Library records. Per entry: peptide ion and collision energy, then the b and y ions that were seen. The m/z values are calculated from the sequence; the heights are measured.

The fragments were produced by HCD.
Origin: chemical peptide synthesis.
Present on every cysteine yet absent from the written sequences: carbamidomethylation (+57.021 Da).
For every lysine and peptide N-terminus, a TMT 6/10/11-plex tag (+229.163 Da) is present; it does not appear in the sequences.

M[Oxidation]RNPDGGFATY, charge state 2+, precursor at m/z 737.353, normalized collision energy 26
182.081|1400 "y1" / 283.129|3401 "y2"
354.166|500 "y3" / 377.206|300 "b1"
430.218|8500 "b5^2+" / 458.729|400 "b6^2+"
487.240|500 "b7^2+" / 501.234|100 "y4"
533.307|300 "b2" / 560.774|2300 "b8^2+"
596.293|6498 "b9^2+" / 646.816|9999 "b10^2+"
827.357|1400 "y8" / 859.429|1899 "b5"
916.451|200 "b6" / 941.400|300 "y9"
973.472|200 "b7" / 1097.501|600 "y10"
1120.541|700 "b8" / 1191.578|1400 "b9"
1292.625|200 "b10"

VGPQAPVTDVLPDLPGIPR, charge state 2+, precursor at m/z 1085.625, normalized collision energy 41
175.119|700 "y1" / 272.172|1300 "y2"
329.239|1999 "b1" / 385.256|200 "y3"
386.260|1500 "b2" / 442.277|200 "y4"
483.313|200 "b3" / 539.330|1999 "y5"
611.371|3200 "b4" / 652.414|9999 "y6"
682.409|2700 "b5" / 779.461|200 "b6"
864.494|1200 "y8" / 878.530|400 "b7"
977.578|400 "y9" / 1076.646|2300 "y10"
1094.604|1800 "b9" / 1191.673|300 "y11"
1193.673|600 "b10" / 1292.721|400 "y12"
1306.757|500 "b11" / 1488.842|1700 "y14"
1518.837|200 "b13" / 1559.879|400 "y15"

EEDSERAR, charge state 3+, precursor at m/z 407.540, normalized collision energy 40
175.119|3000 "y1" / 201.632|1899 "y3^2+"
246.156|1899 "y2" / 266.154|600 "y4^2+"
309.670|9999 "y5^2+" / 359.213|2800 "b1"
367.183|1100 "y6^2+" / 402.257|300 "y3"
431.704|1300 "y7^2+" / 488.255|2900 "b2"
531.300|900 "y4" / 603.282|5800 "b3"
690.314|900 "b4"

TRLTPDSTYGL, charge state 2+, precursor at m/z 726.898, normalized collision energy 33
132.102|600 "y1" / 189.123|1400 "y2"
331.218|100 "b1" / 352.187|1200 "y3"
453.234|100 "y4" / 457.269|9999 "b6^2+"
487.319|400 "b2" / 500.785|1000 "b7^2+"
551.309|4499 "b8^2+" / 600.403|200 "b3"
632.840|4599 "b9^2+" / 661.351|5000 "b10^2+"
701.451|700 "b4" / 752.346|500 "y7"
913.530|800 "b6" / 1000.562|400 "b7"
1101.610|1200 "b8" / 1264.673|300 "b9"
1321.695|200 "b10"

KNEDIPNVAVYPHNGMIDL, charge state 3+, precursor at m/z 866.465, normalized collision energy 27
247.129|300 "y2" / 351.239|200 "b2^2+"
415.760|300 "b3^2+" / 473.274|9999 "b4^2+"
529.816|5898 "b5^2+" / 578.342|700 "b6^2+"
587.428|200 "b1" / 635.364|3200 "b7^2+"
662.318|400 "y6" / 684.898|4199 "b8^2+"
720.417|6298 "b9^2+" / 769.951|7797 "b10^2+"
799.377|900 "y7" / 851.482|5400 "b11^2+"
896.429|3798 "y8" / 945.541|1400 "b4"
968.538|800 "b13^2+" / 1054.070|300 "b15^2+"
1058.625|1899 "b5" / 1119.591|300 "b16^2+"
1158.561|700 "y10" / 1229.598|900 "y11"
1539.762|900 "y14"

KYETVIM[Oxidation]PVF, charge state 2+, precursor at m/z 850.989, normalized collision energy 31
265.155|300 "y2" / 362.207|2199 "y3"
509.243|600 "y4" / 540.329|3701 "b5^2+"
587.428|500 "b1" / 596.871|6401 "b6^2+"
670.388|9999 "b7^2+" / 718.915|200 "b8^2+"
750.491|200 "b2" / 768.449|1899 "b9^2+"
879.534|600 "b3" / 980.582|1400 "b4"
1079.650|3000 "b5" / 1192.734|3899 "b6"
1339.770|3000 "b7"

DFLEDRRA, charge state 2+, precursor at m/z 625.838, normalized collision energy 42
246.156|5600 "y2" / 259.146|200 "y4^2+"
345.197|9999 "b1" / 402.257|7402 "y3"
453.743|1999 "y7^2+" / 492.266|5497 "b2"
503.264|1400 "b6^2+" / 517.284|500 "y4"
581.314|2700 "b7^2+" / 605.350|4699 "b3"
734.392|3200 "b4" / 759.411|200 "y6"
849.419|6098 "b5" / 906.479|300 "y7"
1005.520|700 "b6"

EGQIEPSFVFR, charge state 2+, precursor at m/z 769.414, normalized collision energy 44
175.119|7699 "y1" / 322.187|1500 "y2"
359.213|3899 "b1" / 416.234|2600 "b2"
421.256|900 "y3" / 544.293|9999 "b3"
568.324|700 "y4" / 655.356|400 "y5"
657.377|4299 "b4" / 752.409|6098 "y6"
786.419|5400 "b5" / 881.452|400 "y7"
883.472|300 "b6" / 970.504|1200 "b7"
994.536|500 "y8" / 1117.573|400 "b8"
1122.594|100 "y9" / 1179.616|900 "y10"